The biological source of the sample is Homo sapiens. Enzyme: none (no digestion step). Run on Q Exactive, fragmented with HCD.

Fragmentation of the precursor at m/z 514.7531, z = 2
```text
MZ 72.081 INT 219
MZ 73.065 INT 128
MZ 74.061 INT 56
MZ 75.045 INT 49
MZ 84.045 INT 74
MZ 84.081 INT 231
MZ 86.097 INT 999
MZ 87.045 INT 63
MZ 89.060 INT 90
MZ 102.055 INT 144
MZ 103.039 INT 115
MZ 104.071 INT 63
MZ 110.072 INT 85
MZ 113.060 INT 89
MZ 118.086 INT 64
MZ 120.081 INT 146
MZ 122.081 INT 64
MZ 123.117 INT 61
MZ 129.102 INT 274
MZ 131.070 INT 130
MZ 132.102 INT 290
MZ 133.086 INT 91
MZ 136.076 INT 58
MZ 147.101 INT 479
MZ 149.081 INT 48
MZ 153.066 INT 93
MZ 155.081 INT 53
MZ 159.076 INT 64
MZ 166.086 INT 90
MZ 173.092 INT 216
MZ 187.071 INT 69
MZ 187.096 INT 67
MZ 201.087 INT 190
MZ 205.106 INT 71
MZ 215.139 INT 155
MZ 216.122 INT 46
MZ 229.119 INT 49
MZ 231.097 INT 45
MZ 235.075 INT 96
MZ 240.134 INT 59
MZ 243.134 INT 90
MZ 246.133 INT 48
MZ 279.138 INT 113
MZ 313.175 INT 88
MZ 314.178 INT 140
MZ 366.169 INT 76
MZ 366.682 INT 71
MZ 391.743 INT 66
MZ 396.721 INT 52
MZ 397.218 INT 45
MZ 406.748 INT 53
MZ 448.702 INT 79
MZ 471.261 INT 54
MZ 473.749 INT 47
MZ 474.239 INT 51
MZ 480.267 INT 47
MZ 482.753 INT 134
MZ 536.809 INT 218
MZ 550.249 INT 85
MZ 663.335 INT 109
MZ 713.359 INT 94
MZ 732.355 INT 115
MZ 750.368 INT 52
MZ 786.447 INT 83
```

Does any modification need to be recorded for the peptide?
Yes: oxidation on M7.

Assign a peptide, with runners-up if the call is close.
KEYEISM(ox)L [firm]

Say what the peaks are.
84.05 imm. E-H2O, 84.08 imm. K-NH3, 86.10 imm. L/I, 102.06 imm. E, 132.10 y1, 136.08 imm. Y, 215.14 y2-CH4SO, 240.13 b2-H2O, 279.14 y2, 366.17 y3, 366.68 b6-H2O++, 482.75 precursor-CH4SO++, 550.25 b4, 663.34 b5, 732.36 b6-H2O, 750.37 b6

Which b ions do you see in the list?
b4, b5 and b6.

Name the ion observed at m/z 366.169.
m/z 366.169 is due to y3, that is, the last 3 residues (SML), charge 1+.